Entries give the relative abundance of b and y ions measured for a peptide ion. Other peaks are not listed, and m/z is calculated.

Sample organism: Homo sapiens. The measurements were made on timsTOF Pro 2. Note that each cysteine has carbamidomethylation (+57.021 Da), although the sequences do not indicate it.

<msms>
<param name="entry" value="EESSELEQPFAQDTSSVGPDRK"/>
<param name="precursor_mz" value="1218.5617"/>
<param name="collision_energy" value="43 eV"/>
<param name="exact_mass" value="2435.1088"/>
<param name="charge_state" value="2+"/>
<x>303.214 515.294 562.199 572.315 932.384 946.495 1189.581 1375.601 1504.739</x>
<y>752 271 691 542 604 629 567 999 123</y>
<ion>"y2" "y4" "b5" "y5" "b8" "y9" "y11" "b12" "y14"</ion>
</msms>

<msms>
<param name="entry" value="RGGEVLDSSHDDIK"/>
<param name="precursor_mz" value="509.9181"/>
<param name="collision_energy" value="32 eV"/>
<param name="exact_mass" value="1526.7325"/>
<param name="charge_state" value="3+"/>
<x>260.197 271.151 400.194 499.262 577.265 612.346 627.310 714.342 727.373 814.405 901.437 916.401</x>
<y>349 540 999 663 608 387 208 353 111 38 204 225</y>
<ion>"y2" "b3" "b4" "b5" "b11 2+" "b6" "y5" "y6" "b7" "b8" "b9" "y8"</ion>
</msms>

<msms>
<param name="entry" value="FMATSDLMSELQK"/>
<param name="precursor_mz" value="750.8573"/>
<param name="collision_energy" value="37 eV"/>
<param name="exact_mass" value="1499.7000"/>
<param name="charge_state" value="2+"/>
<x>279.116 350.153 388.255 451.201 517.298 604.330 653.260 735.371 848.455 963.482 1050.514 1151.561 1222.598 1353.639</x>
<y>583 781 999 682 663 534 594 534 415 673 554 514 564 396</y>
<ion>"b2" "b3" "y3" "b4" "y4" "y5" "b6" "y6" "y7" "y8" "y9" "y10" "y11" "y12"</ion>
</msms>

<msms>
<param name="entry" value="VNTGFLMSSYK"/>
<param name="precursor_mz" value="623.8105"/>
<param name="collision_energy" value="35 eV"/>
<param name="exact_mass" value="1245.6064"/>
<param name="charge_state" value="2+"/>
<x>310.176 315.166 397.208 484.240 519.256 615.281 728.365 875.433 932.455 1033.502 1147.545</x>
<y>335 114 407 155 455 515 479 323 425 999 132</y>
<ion>"y2" "b3" "y3" "y4" "b5" "y5" "y6" "y7" "y8" "y9" "y10"</ion>
</msms>

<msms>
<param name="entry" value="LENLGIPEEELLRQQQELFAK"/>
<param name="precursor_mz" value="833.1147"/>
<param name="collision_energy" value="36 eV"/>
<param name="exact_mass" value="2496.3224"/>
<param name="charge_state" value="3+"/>
<x>357.177 470.261 478.302 527.282 607.345 640.366 735.404 816.441 929.489 986.031 991.521 995.504 1014.542 1071.084 1124.547 1128.105 1147.622 1192.626 1373.790</x>
<y>409 206 127 100 105 262 59 149 999 211 81 181 225 230 176 179 145 76 162</y>
<ion>"b3" "b4" "y4" "b5" "y5" "b6" "y6" "y13 2+" "y15 2+" "y16 2+" "y8" "b9" "y17 2+" "y18 2+" "b10" "y19 2+" "y9" "y20 2+" "y11"</ion>
</msms>

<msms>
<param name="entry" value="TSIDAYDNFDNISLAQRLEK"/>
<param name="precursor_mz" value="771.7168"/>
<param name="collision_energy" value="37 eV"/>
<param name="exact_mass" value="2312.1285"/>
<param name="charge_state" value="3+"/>
<x>417.198 488.235 529.322 545.341 586.343 673.399 717.391 744.436 831.926 857.520 913.458 944.552 948.976 1006.490 1019.497 1057.636 1063.032 1084.019 1106.548 1171.679 1286.706 1547.818</x>
<y>673 119 583 673 761 504 682 99 692 583 574 841 732 801 336 603 534 999 603 445 574 109</y>
<ion>"b4" "b5" "y9 2+" "y4" "y10 2+" "y5" "y12 2+" "y6" "y14 2+" "y7" "y15 2+" "y8" "y16 2+" "y17 2+" "b18 2+" "y9" "y18 2+" "b19 2+" "y19 2+" "y10" "y11" "y13"</ion>
</msms>

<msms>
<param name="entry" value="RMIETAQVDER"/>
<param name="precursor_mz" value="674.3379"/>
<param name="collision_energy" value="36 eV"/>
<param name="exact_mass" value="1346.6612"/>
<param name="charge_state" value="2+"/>
<x>288.149 304.162 419.188 518.257 530.276 631.323 702.360 717.353 818.400 830.419 929.487 947.443 1044.514 1060.527 1173.557</x>
<y>431 999 340 183 346 327 496 457 229 209 274 327 255 176 242</y>
<ion>"b2" "y2" "y3" "y4" "b4" "b5" "b6" "y6" "y7" "b7" "b8" "y8" "b9" "y9" "b10"</ion>
</msms>

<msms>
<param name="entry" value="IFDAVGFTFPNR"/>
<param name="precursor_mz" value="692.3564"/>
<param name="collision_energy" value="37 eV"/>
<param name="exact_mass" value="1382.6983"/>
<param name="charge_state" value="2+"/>
<x>376.187 386.215 447.224 634.331 781.399 838.421 937.489 1008.526 1123.553 1270.621</x>
<y>743 295 845 563 679 551 999 320 269 666</y>
<ion>"b3" "y3" "b4" "y5" "y6" "y7" "y8" "y9" "y10" "y11"</ion>
</msms>

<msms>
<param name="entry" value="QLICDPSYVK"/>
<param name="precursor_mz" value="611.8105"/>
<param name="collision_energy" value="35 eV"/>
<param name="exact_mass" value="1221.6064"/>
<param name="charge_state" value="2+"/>
<x>355.234 409.245 496.277 515.265 593.329 630.292 708.356 868.387 981.471 1076.508</x>
<y>969 767 404 838 626 272 636 999 444 535</y>
<ion>"b3" "y3" "y4" "b4" "y5" "b5" "y6" "y7" "y8" "b9"</ion>
</msms>

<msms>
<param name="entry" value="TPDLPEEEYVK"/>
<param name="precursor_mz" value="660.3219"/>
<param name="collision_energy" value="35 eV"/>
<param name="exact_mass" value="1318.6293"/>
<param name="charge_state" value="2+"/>
<x>314.135 538.287 893.425 911.399 1006.509 1121.536</x>
<y>874 305 999 430 652 916</y>
<ion>"b3" "y4" "y7" "b8" "y8" "y9"</ion>
</msms>

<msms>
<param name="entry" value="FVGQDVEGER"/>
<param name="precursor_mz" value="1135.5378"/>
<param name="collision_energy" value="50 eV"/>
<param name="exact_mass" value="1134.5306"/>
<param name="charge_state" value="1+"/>
<x>361.183 589.294 704.321 832.384 889.401</x>
<y>999 396 456 396 620</y>
<ion>"y3" "y5" "y6" "b8" "y8"</ion>
</msms>